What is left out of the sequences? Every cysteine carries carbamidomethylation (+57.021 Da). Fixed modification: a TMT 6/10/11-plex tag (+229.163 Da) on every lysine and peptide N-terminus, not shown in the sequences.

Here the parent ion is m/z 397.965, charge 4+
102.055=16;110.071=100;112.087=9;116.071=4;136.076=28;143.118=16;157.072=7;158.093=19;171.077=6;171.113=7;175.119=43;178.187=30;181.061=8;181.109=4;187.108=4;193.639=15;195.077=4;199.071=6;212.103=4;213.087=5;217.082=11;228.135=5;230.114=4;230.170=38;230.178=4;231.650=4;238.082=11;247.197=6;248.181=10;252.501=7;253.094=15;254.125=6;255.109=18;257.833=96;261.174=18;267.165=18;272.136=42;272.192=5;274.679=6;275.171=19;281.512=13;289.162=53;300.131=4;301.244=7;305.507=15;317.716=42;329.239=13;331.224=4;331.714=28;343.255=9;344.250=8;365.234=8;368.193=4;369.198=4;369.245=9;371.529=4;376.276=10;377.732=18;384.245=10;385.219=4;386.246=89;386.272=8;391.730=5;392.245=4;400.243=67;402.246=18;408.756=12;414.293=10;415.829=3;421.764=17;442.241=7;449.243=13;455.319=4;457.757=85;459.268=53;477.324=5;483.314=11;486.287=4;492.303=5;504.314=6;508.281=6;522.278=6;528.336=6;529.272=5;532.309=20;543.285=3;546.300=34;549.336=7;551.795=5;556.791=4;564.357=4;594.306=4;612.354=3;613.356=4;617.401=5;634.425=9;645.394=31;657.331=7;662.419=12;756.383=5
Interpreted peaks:
175.119 → y1
289.162 → y2
402.246 → y3
459.268 → y4
546.300 → y5
386.272 → b1
193.639 → b1++
549.336 → b2
275.171 → b2++
662.419 → b3
331.714 → b3++
400.243 → b4++
267.165 → b4+++
457.757 → b5++
305.507 → b5+++
522.278 → b6++
594.306 → b8++
158.093 → y1-NH3
272.136 → y2-NH3
385.219 → y3-NH3
442.241 → y4-NH3
529.272 → y5-NH3
657.331 → y6-H2O
532.309 → b2-NH3
645.394 → b3-NH3
391.730 → b4-NH3++
449.243 → b5-NH3++
556.791 → b7-H2O++
634.425 → a3
143.118 → int(GL-CO)
171.113 → int(GL)
199.071 → int(ES-H2O)
217.082 → int(ES)
228.135 → int(LN)
253.094 → int(HD)
102.055 → immonium E
110.071 → immonium H
112.087 → immonium R-NH3
136.076 → immonium Y
230.170 → whole tag
First choice: RYLHDESGLNR, high, 99%
Modifications: only the fixed ones
Elemental formula: C65[13C]4H110N21[15N]O21
Calculated monoisotopic mass: 1587.8320 Da
Matched intensity: 58%
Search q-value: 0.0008
Protein: Septin-2 (SEPTIN2, Q15019)
Location: 128-138
Neutral mass: 1587.831 Da
Stretches of unproven order: none

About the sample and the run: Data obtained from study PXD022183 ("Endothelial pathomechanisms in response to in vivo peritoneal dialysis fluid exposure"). The sample derives from Homo sapiens. Protease for the digest: trypsin. Precursors were fragmented using HCD; instrument: Q Exactive.